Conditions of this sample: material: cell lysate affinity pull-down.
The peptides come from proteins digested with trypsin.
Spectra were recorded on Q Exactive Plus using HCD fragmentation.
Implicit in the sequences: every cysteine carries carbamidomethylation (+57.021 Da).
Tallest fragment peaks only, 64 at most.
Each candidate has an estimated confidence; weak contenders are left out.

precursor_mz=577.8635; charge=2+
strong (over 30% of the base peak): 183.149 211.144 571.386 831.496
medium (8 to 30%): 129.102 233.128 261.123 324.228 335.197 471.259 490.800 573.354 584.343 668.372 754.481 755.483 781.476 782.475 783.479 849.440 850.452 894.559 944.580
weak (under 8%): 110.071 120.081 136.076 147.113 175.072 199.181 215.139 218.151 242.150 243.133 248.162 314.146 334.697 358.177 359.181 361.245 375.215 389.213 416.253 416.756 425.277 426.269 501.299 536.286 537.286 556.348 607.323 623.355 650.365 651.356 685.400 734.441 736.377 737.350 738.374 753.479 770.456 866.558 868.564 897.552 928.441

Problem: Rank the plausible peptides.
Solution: PLIPYPLITK
Match probability: 99%

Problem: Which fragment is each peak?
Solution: 129.102 y1-H2O, 136.076 Y immonium, 147.113 y1, 183.149 a2, 211.144 b2, 215.139 internal-IT, 233.128 internal-PY-CO, 248.162 y2, 261.123 internal-PY, 324.228 b3, 358.177 internal-PYP, 361.245 y3, 416.253 y7²⁺, 425.277 internal-PLIT, 471.259 internal-IPYP, 556.348 a5, 571.386 y5, 584.343 b5, 734.441 y6, 831.496 y7, 944.580 y8

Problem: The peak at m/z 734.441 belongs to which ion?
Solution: You are looking at y6 at m/z 734.441, which corresponds to the last 6 residues (YPLITK), charge 1+.